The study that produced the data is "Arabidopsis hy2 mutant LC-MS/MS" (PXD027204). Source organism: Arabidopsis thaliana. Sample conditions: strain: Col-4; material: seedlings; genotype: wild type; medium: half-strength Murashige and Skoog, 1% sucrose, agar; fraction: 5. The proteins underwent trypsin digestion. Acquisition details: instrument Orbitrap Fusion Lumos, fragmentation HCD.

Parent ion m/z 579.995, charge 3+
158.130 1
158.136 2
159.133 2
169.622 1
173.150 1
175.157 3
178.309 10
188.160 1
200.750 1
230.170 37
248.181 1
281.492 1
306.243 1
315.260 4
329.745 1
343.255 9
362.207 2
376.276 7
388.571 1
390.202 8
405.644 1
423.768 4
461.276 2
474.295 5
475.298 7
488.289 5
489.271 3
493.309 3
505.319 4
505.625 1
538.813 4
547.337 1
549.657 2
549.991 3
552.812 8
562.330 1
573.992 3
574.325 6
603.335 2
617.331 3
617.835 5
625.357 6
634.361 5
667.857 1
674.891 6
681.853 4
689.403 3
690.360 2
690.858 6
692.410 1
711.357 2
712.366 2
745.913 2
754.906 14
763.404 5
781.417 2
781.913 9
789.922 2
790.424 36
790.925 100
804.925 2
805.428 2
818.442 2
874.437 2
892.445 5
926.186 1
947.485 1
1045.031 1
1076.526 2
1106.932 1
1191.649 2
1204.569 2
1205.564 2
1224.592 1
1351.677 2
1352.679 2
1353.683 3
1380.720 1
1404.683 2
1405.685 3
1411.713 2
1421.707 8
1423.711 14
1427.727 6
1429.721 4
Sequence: (tmt)-C(cam)VK(tmt)EEEEK(tmt) - 99%
Molecular formula: C66[13C]12H131N14[15N]3O24S
Bond coverage: 7 of 7
Measured neutral mass: 1736.963 Da
Fragment assignments:
ion	m/z
y1	376.28
y2	505.32
y3	634.36
y4	763.40
y5	892.45
y6^2	625.36
y7^2	674.89
b1	390.20
b2	489.27
b3^2	423.77
b4^2	488.29
b5^2	552.81
b6^2	617.33
b7^2	681.85
y5-H2O	874.44
a1	362.21
a2	461.28
precursor-H2O^3	573.99
whole tag	230.17
precursor-H2O^3+i	574.33
b6^2+i	617.84